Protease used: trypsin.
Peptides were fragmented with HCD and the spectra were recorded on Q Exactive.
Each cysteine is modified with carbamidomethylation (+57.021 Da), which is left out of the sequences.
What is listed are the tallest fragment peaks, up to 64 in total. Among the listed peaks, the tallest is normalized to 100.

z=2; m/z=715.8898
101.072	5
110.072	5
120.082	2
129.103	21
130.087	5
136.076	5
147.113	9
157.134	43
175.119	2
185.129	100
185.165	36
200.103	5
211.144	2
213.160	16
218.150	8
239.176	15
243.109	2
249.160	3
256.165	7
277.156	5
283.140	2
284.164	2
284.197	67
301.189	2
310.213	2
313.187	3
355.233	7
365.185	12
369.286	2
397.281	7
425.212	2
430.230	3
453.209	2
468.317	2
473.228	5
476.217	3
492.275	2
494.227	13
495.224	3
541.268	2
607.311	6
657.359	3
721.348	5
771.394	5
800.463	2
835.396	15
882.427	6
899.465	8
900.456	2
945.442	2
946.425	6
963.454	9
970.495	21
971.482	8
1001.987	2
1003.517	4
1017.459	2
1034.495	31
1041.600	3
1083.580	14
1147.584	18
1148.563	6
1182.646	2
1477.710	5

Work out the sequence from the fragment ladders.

Precursor: m/z 715.8898; charge: 2+; neutral mass: 1429.765 Da.

For the y series, read from the C-terminus and start from water plus a proton (19.018):
y1 147.113: +128.095 = K
y2 218.150: +71.037 = A
y3 365.185: +147.035 = M(+15.99)
y4 494.227: +129.042 = E
y5 607.311: +113.084 = L/I
y6 721.348: +114.037 = N
y7 835.396: +114.048 = N
y8 963.454: +128.058 = Q
y9 1034.495: +71.041 = A
y10 1147.584: +113.089 = L/I
Last y -> MH+ (whole peptide): 283.19 = residues not identified by this step

The b ladder begins at 1.007 (a proton) and is read from the N-terminus:
b2 185.129: +184.122 = a gap (could be A + L/I, in either order)
b3 284.197: +99.068 = V
b4 397.281: +113.084 = L/I
b5 468.317: +71.036 = A

What the steps support is [gap 184.122]VLAQNNLEM(+15.99)AK; they leave the rest open. L stands for leucine or isoleucine, which have the same mass.

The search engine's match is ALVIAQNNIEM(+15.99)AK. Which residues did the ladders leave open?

AL weighs 184.121, for the gap of 184.122.
Total: 1429.760 Da calculated, 1429.765 Da from the precursor.

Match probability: 0.99
Fragment matches:
- b2+, 185.129
- b3+, 284.197
- a2+, 157.134
- internal LV-CO, 185.165
- y9+, 1034.495
- y9-CH4SO+, 970.495
- y1-H2O+, 129.103
- y10+, 1147.584
- internal LV, 213.160
- y7+, 835.396
- y10-CH4SO+, 1083.580
- y4+, 494.227
- y3+, 365.185
- y8+, 963.454
- y1+, 147.113
- y2+, 218.150
- b4+, 397.281
- y5+, 607.311
- y8-NH3+, 946.425
- y6+, 721.348
- y1-NH3+, 130.087
- y8-H2O++, 473.228
- immonium Q, 101.072
- internal AQ, 200.103
- y4-CH4SO+, 430.230
- y4-H2O+, 476.217
- y6-CH4SO+, 657.359
- internal IAQ, 313.187
- y9-NH3+, 1017.459
- a4+, 369.286
- y3-CH4SO+, 301.189
- internal QN, 243.109
- y8-H2O+, 945.442
- b5+, 468.317
- y11-CH4SO+, 1182.646